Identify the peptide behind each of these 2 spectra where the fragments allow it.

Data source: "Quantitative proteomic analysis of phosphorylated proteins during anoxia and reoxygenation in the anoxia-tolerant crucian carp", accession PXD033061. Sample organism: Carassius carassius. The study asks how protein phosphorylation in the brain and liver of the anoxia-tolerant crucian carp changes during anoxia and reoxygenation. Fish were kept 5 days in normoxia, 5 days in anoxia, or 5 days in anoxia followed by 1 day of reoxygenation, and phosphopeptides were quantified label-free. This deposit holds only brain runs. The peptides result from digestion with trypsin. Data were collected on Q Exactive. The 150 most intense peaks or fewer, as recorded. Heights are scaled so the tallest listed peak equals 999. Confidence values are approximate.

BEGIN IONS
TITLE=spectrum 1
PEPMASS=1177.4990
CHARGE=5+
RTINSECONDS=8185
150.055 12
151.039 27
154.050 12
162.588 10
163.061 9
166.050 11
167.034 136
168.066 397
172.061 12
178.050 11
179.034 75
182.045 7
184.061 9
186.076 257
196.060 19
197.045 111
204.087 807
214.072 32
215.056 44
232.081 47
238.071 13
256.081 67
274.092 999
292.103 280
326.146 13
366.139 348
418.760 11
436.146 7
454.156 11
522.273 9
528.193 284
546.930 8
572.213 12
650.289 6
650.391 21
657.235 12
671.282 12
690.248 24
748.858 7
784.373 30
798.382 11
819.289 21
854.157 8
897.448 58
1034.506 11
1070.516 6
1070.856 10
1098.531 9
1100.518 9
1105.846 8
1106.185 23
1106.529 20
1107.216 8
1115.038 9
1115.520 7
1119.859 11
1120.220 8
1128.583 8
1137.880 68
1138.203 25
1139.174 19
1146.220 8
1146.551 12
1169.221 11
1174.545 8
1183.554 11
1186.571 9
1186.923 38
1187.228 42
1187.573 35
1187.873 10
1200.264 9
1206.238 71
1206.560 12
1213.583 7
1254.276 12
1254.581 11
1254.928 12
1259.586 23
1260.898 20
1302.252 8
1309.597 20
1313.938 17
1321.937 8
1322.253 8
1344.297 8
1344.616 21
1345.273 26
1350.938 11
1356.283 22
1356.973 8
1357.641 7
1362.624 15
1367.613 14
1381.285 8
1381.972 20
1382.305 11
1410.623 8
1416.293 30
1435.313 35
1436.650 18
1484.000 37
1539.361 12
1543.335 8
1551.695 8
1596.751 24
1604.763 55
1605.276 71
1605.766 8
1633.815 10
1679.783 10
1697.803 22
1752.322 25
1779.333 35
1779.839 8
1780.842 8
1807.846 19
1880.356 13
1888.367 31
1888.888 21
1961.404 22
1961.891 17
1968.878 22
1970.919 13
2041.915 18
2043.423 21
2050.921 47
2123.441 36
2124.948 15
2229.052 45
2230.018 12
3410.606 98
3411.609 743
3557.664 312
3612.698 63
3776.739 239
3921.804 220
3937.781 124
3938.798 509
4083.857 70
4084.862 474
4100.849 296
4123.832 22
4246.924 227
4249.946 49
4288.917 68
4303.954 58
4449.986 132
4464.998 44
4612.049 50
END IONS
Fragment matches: 326.146 = b3+; 572.213 = b5+; 671.282 = b6+; 784.373 = b7+; 897.448 = b8+; 1034.506 = b9+; 798.382 = b14++; 2229.052 = b19+; 1596.751 = y13-NH3+; 168.066 = HexNAc-2H2O oxonium; 186.076 = HexNAc-H2O oxonium; 204.087 = HexNAc oxonium; 274.092 = NeuAc-H2O oxonium; 292.103 = NeuAc oxonium; 366.139 = HexHexNAc oxonium; 528.193 = Hex2HexNAc oxonium; 657.235 = HexHexNAcNeuAc oxonium; 1137.880 = Y1+++; 1259.586 = Y3+++; 1367.613 = Y5+++; 1604.763 = Y0++; 1779.333 = Y1+Fuc++; 1807.846 = Y2++; 2050.921 = Y5++; 3411.609 = Y1+; 3557.664 = Y1+Fuc+; 3776.739 = Y3+; 3938.798 = Y4+; 4100.849 = Y5+; 1605.276 = Y0++ isotope; 1605.766 = Y0++ 2nd isotope; 1779.839 = Y1+Fuc++ isotope
Leading candidate: TSHMDVLIHFEEGVLYEIDSKN[+2674.9360]ESC[+57.0215]KK
Chance of being right: 90%
Alternatives: n/a
Intensity explained: 62%

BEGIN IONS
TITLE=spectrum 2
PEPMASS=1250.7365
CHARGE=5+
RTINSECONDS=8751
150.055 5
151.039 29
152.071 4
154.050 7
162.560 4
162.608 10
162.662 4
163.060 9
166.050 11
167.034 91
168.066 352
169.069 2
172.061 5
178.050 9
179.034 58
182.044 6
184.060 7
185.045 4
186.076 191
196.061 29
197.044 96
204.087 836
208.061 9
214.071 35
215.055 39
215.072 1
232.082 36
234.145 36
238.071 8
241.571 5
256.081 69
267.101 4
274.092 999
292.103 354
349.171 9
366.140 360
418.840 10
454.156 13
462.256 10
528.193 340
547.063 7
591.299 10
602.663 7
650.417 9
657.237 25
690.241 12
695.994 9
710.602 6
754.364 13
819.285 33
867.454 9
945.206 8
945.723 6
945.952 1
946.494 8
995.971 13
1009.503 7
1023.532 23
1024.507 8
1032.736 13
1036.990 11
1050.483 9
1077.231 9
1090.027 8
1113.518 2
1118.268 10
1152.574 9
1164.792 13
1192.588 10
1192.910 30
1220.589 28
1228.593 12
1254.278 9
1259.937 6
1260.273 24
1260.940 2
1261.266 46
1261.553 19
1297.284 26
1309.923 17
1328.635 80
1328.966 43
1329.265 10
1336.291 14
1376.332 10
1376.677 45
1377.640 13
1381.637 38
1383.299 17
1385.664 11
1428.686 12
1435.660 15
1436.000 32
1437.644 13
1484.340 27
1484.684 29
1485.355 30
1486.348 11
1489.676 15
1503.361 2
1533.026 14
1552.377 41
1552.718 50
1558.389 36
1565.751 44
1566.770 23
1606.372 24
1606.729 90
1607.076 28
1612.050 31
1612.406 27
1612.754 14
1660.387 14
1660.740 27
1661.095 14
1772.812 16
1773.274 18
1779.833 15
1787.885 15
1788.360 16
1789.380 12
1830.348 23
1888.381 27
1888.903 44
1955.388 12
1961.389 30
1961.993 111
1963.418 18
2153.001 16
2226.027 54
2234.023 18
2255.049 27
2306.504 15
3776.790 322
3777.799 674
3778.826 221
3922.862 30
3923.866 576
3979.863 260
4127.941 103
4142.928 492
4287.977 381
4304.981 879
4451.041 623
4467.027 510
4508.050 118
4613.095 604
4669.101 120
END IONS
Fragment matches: nothing assigned
Leading candidate: no peptide assigned